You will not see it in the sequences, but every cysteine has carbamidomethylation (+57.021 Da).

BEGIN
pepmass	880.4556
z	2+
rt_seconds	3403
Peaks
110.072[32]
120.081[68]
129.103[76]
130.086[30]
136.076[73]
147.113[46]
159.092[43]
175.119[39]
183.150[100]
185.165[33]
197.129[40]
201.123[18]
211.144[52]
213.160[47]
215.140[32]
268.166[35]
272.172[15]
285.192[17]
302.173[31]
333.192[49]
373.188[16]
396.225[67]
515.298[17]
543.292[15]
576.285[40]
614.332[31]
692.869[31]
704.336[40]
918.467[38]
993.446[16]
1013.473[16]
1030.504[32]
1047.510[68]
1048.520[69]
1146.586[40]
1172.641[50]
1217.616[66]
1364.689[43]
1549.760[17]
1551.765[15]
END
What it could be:
* PLGQFAVETIQNEWK [0.99]
Formula: C81H122N20O24; Precursor mass error: +1.5 ppm; Share of listed intensity explained: 67%; Protein match: Protocadherin Fat 1 (FAT1, Q14517)
Interpreted peaks:
* 120.081 = imm(F)
* 129.103 = y1-H2O
* 130.086 = y1-NH3
* 147.113 = y1
* 159.092 = imm(W)
* 183.150 = a2
* 197.129 = int(TI-H2O)
* 211.144 = b2
* 215.140 = int(TI)
* 268.166 = b3
* 333.192 = y2
* 396.225 = b4
* 515.298 = a5
* 543.292 = b5
* 614.332 = b6
* 704.336 = y5
* 918.467 = y7
* 1047.510 = y8
* 1048.520 = y8 13C
* 1146.586 = y9
* 1217.616 = y10
* 1364.689 = y11
* 1549.760 = y13

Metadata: Material from Homo sapiens was analysed. Acquired with HCD fragmentation.